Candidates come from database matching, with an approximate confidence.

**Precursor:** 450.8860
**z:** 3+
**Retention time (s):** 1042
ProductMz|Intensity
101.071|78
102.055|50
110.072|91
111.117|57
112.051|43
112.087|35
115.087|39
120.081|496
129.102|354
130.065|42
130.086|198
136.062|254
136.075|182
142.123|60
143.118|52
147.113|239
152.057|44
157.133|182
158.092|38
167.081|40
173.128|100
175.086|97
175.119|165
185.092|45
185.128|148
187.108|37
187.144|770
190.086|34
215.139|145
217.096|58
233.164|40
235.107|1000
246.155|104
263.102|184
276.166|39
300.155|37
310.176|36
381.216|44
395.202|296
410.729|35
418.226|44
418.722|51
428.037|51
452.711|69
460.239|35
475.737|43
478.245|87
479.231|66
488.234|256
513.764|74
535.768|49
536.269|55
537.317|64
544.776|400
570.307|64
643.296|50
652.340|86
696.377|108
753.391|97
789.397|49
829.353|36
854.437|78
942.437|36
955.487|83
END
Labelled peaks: 147.11 is y1, 310.18 is y2, 381.22 is y3, 652.34 is y5, 789.40 is y6, 395.20 is y6²⁺, 452.71 is y7²⁺, 488.23 is y8²⁺, 544.78 is y9²⁺, 263.10 is b2, 129.10 is y1-H2O, 130.09 is y1-NH3, 479.23 is y8-H2O²⁺, 535.77 is y9-H2O²⁺, 536.27 is y9-NH3²⁺, 235.11 is a2, 157.13 is int. LA-CO, 185.13 is int. LA, 300.16 is int. LAD, 110.07 is H immonium, 112.09 is R-NH3 immonium, 120.08 is F immonium, 136.08 is Y immonium
Likeliest peptide: DFLADHRDAYK (confidence 99%)
Molecular formula: C60H87N17O19; Explained intensity: 57%; Observed mass: 1349.636 Da; Residues the ladder does not order: D1-F2, R7-D8

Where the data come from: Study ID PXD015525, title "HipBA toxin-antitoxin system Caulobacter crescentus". Biological source: Caulobacter vibrioides NA1000. Conditions of this sample: strain: NA1000; material: cells; genotype: wild type; time: exponential phase; medium: PYE; extract: SCX fraction, IMAC phosphopeptide enrichment. Protease used: trypsin. Peptides were fragmented with HCD and the spectra were recorded on Q Exactive.